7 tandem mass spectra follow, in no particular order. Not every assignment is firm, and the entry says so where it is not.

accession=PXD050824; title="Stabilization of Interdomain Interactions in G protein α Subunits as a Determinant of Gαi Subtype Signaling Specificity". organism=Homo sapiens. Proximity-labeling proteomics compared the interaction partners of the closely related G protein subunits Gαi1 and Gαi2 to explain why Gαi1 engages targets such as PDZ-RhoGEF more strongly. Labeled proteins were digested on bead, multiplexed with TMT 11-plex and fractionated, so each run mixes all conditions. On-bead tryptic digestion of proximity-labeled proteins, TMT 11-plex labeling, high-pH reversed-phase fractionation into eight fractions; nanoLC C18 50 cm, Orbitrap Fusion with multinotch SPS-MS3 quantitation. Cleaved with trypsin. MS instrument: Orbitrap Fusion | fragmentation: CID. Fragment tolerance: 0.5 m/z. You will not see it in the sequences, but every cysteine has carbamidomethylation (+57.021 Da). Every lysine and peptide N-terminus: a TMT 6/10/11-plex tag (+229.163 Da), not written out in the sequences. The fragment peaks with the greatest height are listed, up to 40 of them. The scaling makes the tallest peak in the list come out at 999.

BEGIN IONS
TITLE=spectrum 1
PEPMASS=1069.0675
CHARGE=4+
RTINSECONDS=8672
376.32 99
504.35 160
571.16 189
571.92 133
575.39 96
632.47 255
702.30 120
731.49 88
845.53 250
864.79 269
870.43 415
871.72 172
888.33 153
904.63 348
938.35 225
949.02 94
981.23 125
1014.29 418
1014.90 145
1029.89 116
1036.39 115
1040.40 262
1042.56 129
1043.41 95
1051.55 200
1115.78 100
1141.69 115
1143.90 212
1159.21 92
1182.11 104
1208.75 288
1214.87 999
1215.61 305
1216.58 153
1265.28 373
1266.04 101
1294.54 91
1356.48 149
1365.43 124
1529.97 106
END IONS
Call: VVEREEAVPEAS[Phospho]PVTQAGASVITVETVIQENVGAQK (likely) / VVEREEAVPEASPVT[Phospho]QAGASVITVETVIQENVGAQK (long shot)
Too few site-determining ions to place the modification firmly.
Annotation, assuming the first: y1 (376.32); y2 (504.35); y3 (575.39); y4 (632.47); y5 (731.49); y6 (845.53); b7 (1042.56); b7 13C (1043.41); b17²⁺ (1051.55); b19²⁺ (1115.78); b8 (1141.69); b20²⁺ (1159.21); b21²⁺ (1208.75); y9 (1215.61); y9 13C (1216.58); b22²⁺ (1265.28); b24²⁺ (1365.43); b27²⁺ (1529.97)

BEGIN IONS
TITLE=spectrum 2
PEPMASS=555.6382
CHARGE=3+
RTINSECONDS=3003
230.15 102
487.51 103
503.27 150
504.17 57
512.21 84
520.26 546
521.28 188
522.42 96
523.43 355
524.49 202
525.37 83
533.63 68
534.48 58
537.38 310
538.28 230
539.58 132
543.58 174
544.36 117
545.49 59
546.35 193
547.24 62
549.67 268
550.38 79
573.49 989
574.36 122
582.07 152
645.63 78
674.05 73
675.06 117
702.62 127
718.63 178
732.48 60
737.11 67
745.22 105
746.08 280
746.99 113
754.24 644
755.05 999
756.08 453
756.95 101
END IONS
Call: SGEIKGN[Deamidated]GSGGSR (very likely)
Explained intensity: 38%; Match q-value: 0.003; Residues the ladder does not order: G2-E3, I4-K5, G6-N7, G8-S9
Annotation: b5²⁺ (487.51); b3 (503.27); b3 13C (504.17); y6 (520.26); y6 13C (521.28); parent-H2O³⁺ (549.67); b7²⁺ (573.49); y10²⁺ (582.07); b9²⁺ (645.63); b10²⁺ (674.05); y12²⁺ (675.06); b11²⁺ (702.62); b12-H2O²⁺ (737.11); b12²⁺ (746.08)

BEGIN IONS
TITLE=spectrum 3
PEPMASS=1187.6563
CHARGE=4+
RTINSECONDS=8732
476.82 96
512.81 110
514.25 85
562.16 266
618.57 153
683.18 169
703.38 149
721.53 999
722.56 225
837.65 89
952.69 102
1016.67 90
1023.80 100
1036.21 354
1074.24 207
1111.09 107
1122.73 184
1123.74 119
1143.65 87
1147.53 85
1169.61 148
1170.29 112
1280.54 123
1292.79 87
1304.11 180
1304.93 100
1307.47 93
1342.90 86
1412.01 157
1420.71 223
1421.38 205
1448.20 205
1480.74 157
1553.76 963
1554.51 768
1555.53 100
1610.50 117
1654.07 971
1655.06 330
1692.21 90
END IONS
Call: GVQPLLDAVLEYLPNPSEVQN[Deamidated]YAILNKEDDSKEK via the M+1 peak (long shot) / GVQPLLDAVLEYLPNPSEVQNYAILN[Deamidated]KEDDSKEK via the M+1 peak (long shot) / GVQPLLDAVLEYLPN[Deamidated]PSEVQNYAILNKEDDSKEK via the M+1 peak (long shot) / GVQPLLDAVLEYLPNPSEVQ[Deamidated]NYAILNKEDDSKEK via the M+1 peak (long shot)
Annotation, assuming the first: b7²⁺ (476.82); b3 (514.25); b10²⁺ (618.57); b11²⁺ (683.18); b6 (837.65); b7 (952.69); b8 (1023.80); y21³⁺ (1036.21); b18-H2O²⁺ or y22³⁺ (1074.24); b9 (1122.73); b9 13C (1123.74); y28³⁺ (1304.11); y31³⁺ (1412.01); y19²⁺ (1448.20); y21²⁺ (1553.76); y22²⁺ (1610.50); y23²⁺ (1692.21)

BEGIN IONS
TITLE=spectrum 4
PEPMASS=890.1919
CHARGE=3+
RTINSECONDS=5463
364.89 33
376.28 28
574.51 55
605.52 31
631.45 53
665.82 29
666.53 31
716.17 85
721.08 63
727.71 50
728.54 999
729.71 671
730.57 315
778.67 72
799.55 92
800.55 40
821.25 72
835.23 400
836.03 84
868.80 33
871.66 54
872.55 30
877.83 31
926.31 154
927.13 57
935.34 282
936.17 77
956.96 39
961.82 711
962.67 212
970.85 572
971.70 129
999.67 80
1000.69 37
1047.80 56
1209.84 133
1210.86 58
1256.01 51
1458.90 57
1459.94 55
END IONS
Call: GQVKPSTSSQPILSAPGPTK via the M+1 peak (very likely)
Explained intensity: 68%; Residues the ladder does not order: G1-K4, P5-Q10, L13-S14, P18-T19
Annotation: y5²⁺ (364.89); y1 (376.28); y3 (574.51); y10²⁺ (605.52); y4 (631.45); b10-H2O²⁺ (721.08); y5 (728.54); b11²⁺ (778.67); y6 (799.55); y6 13C (800.55); b12²⁺ (835.23); b4 (871.66); b4 13C (872.55); b14-H2O²⁺ (926.31); b14²⁺ (935.34); b15-H2O²⁺ (961.82); b15²⁺ (970.85); y8 (999.67); y8 13C (1000.69); b17²⁺ (1047.80); y10 (1209.84); y10 13C (1210.86); b10 (1458.90); b10 13C (1459.94)

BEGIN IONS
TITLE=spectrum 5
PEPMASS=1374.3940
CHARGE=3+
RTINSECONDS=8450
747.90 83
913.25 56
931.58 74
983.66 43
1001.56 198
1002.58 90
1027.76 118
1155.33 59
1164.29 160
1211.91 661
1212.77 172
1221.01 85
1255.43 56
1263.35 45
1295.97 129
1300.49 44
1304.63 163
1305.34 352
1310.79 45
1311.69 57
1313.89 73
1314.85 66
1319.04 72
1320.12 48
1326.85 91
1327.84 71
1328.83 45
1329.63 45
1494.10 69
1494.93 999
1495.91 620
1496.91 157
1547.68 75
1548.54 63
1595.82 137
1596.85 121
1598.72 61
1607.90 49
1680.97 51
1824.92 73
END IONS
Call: GDTPASATAPTEAAQIISAAGDTLSVPAPAVQPEESLK via the M+1 peak (toss-up)
Annotation: y12²⁺ (747.90); y6 (931.58); b9 (1001.56); b9 13C (1002.58); b20²⁺ (1027.76); b23-H2O²⁺ (1155.33); b23²⁺ (1164.29); b24-H2O²⁺ (1211.91); b24²⁺ (1221.01); b26-H2O²⁺ (1304.63); b12-H2O (1310.79); b12-NH3 (1311.69); b26²⁺ (1313.89); y10 (1326.85); y10 13C (1327.84); y12 (1494.93); y12 13C (1495.91); y30²⁺ or b32²⁺ (1595.82); b15 (1598.72); y14 (1680.97); b17 (1824.92)

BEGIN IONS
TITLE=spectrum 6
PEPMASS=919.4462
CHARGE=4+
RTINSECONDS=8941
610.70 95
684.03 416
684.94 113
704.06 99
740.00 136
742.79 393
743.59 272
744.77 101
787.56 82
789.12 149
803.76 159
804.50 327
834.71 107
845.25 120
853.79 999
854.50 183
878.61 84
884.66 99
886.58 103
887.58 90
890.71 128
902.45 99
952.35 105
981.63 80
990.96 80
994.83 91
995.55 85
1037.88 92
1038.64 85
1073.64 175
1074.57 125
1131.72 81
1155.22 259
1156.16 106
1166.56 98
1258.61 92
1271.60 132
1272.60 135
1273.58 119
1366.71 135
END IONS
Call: RATLDEEDLVDSLSEGDAYPN[Deamidated]GLQVNFHSPR (likely) / RATLDEEDLVDSLSEGDAYPNGLQVN[Deamidated]FHSPR (long shot)
Too few site-determining ions to place the modification firmly.
Annotation, assuming the first: y12²⁺ (684.03); b12²⁺ (787.56); b15²⁺ (952.35); y18²⁺ (994.83); b17²⁺ (1037.88); b18²⁺ or y29³⁺ (1073.64); b19²⁺ (1155.22); y23²⁺ (1258.61); b9 (1272.60); b9 13C (1273.58); y12 (1366.71)

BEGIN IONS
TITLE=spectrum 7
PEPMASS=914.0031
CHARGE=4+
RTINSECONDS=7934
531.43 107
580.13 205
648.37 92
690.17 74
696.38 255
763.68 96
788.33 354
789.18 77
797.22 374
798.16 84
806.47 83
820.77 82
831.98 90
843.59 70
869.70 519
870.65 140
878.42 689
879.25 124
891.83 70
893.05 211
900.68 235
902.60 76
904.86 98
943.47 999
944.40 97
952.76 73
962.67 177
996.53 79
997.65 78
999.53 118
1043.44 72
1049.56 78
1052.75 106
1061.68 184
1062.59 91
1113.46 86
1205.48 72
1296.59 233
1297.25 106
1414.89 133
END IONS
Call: NQQLHTVTLQTVPLTTVIASTDPSAGTGSQK via the M+1 peak (long shot) / N[Deamidated]QQLHTVTLQTVPLTTVIASTDPSAGTGSQK (long shot) / NQQLHTVTLQ[Deamidated]TVPLTTVIASTDPSAGTGSQK (long shot)
Annotation, assuming the first: y9²⁺ (531.43); y4 (648.37); b4-NH3 (696.38); b12²⁺ (797.22); y6 (806.47); b15-H2O²⁺ (943.47); b15²⁺ (952.76); b17²⁺ (1052.75); y9 (1061.68); y9 13C (1062.59); b22²⁺ (1296.59); b25-H2O²⁺ (1414.89)